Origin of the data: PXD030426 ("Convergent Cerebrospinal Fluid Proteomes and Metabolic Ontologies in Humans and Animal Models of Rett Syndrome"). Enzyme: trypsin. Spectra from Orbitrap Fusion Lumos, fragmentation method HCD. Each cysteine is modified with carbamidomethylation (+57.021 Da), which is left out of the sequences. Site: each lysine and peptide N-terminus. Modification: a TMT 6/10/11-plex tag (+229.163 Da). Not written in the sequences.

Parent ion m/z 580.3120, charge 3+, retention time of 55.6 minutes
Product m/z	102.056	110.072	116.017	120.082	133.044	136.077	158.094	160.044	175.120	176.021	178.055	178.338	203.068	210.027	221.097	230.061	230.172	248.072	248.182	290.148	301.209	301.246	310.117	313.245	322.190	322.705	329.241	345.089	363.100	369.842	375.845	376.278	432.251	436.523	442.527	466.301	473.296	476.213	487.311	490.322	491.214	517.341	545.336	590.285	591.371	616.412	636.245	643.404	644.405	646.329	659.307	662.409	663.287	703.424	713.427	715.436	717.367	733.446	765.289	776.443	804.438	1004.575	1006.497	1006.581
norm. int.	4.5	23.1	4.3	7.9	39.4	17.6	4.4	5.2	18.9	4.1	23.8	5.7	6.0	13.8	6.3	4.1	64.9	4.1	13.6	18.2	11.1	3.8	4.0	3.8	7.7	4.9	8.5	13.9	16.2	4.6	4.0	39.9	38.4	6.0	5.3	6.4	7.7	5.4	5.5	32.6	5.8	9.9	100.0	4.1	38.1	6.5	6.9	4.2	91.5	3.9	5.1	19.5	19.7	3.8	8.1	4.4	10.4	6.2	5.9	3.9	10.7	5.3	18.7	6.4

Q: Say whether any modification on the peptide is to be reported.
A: No, none to report.

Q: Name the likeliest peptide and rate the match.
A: AMLVCSDAATNK
Certainty: 0.99
Other possibilities: -

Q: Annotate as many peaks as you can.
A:
376.278 → y1+
490.322 → y2+
591.371 → y3+
662.409 → y4+
733.446 → y5+
301.209 → b1+
432.251 → b2+
545.336 → b3+
644.405 → b4+
804.438 → b5+
1006.497 → b7+
473.296 → y2-NH3+
322.705 → y4-H2O++
715.436 → y5-H2O+
517.341 → a3+
616.412 → a4+
776.443 → a5+
203.068 → internal SD
230.061 → internal CS-H2O
248.072 → internal CS
345.089 → internal CSD-H2O
363.100 → internal CSD
133.044 → imm. C(cam)
230.172 → intact tag

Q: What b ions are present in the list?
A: b1, b2, b3, b4, b5 and b7.